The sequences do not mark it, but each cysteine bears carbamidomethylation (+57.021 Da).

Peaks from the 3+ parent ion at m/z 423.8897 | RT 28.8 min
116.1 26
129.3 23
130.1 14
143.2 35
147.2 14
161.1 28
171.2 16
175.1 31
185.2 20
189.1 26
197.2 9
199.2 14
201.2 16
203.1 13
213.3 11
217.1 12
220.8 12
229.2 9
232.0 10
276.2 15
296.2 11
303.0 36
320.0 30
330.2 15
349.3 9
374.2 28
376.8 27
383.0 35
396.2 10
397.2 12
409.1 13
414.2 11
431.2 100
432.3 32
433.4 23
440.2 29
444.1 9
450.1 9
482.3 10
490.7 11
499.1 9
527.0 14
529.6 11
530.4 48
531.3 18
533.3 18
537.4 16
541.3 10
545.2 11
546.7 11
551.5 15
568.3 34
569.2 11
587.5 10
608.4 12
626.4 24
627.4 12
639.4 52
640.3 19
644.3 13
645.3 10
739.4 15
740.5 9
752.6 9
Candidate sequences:
1. STTDLLAQHAGR [99%]
Mods: none
Chemical formula: C52H88N18O19
Intensity explained: 25%
Bond coverage: 8 of 11
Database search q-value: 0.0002
Neutral mass: 1268.647 Da
Peak annotations: a2 = 161.1, y1 = 175.1, b2 = 189.1, y3 = 303.0, y7++ = 376.8, y4 = 440.2, y9++ = 490.7, y10++ = 541.3, y5 = 568.3, y5 13C = 569.2, y6 = 639.4, y6 13C = 640.3

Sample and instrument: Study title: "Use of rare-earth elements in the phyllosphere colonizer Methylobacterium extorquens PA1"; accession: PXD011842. The specimen is from Methylorubrum extorquens PA1. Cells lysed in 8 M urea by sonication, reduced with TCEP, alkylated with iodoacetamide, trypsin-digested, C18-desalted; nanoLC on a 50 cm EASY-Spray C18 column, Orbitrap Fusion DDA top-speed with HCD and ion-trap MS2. Sample conditions: strain: PA1; material: bacterial cells. Digestion was done with trypsin. Fragmentation: HCD; instrument: Orbitrap Fusion. Fragment m/z values are accurate only to about 0.5.